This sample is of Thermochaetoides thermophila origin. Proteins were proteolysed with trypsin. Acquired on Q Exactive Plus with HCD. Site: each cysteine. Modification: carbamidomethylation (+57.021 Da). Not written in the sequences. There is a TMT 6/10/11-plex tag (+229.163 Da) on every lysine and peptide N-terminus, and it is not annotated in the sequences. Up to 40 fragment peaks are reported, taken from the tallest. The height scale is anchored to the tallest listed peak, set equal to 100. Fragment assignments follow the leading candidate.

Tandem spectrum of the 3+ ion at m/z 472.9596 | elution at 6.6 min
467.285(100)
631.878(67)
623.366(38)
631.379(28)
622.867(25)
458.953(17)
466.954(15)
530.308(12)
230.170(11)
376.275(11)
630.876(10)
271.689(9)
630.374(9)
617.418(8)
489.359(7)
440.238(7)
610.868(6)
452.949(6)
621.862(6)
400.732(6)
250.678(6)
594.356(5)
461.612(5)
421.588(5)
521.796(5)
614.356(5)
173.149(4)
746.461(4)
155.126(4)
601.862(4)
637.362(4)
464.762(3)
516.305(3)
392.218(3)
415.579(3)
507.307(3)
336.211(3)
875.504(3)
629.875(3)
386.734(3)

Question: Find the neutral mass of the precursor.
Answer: A neutral mass of 1415.857 Da follows from (m/z − 1.00728) × 3.

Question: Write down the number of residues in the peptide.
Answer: Length: 7 residues.

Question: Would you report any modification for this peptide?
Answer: No modifications to list.

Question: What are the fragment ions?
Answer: 230.170: tag ion, 271.689: b2++, 336.211: b3++, 376.275: y1, 392.218: b4-NH3++, 400.732: b4++, 464.762: b5++, 466.954: p-H2O+++, 467.285: p-NH3+++, 489.359: y2, 516.305: y6++, 617.418: y3, 746.461: y4, 875.504: y5

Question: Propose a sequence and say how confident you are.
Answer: {"RREEQLK": 0.99}

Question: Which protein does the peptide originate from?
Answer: LysM domain-containing protein (CTHT_0025200, G0S5W8, Chaetomium thermophilum), residues 127 to 133.

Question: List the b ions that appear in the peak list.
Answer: b2, b3, b4 and b5.